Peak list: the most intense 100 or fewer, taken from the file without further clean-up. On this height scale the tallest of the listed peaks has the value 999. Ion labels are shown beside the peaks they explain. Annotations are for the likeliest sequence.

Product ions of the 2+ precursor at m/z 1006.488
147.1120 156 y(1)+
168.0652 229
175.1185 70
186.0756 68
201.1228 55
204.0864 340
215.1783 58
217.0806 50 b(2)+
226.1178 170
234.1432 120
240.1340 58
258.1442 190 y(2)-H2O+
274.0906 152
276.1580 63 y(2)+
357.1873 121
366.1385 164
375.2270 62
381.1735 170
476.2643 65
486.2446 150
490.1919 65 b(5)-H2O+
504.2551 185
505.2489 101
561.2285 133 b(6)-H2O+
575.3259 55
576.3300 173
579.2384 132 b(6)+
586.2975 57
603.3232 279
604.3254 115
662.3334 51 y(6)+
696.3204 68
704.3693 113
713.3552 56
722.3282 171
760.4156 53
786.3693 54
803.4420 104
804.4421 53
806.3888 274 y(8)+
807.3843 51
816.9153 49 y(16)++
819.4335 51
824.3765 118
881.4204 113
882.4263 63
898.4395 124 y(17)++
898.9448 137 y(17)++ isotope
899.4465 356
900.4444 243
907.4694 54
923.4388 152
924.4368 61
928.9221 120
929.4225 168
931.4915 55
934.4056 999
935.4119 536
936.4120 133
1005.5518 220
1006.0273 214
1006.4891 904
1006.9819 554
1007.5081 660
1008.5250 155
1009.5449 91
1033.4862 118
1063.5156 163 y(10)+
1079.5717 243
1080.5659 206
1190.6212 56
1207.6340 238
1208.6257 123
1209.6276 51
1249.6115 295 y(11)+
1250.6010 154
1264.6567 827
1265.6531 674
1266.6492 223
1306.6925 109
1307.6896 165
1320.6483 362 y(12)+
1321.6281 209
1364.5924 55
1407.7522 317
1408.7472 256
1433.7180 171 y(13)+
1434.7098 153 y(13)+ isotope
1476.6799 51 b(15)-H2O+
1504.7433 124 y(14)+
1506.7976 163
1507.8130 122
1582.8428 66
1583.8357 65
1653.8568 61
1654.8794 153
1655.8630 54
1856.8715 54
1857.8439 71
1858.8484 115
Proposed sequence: SEYGAALAWEKGSSGLEEK [firm, 99%]
PTMs: none
Calculated mass: 2010.9535 Da
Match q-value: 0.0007
Species: Homo sapiens
Measured neutral mass: 2010.961 Da
Order taken from the database: S1-E2, G4-A5, E10-K11, G12-S13, S14-E17

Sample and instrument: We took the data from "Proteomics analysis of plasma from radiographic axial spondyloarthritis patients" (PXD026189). The sample was sourced from Homo sapiens. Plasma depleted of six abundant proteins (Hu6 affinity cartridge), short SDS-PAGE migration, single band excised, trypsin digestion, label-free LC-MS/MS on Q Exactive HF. Sample details: material: depleted plasma; time: baseline; treatment: none (pre-treatment); clinical group: axial spondyloarthritis, non-responder. Protein digestion was performed with trypsin. The measurements were made on Q Exactive HF.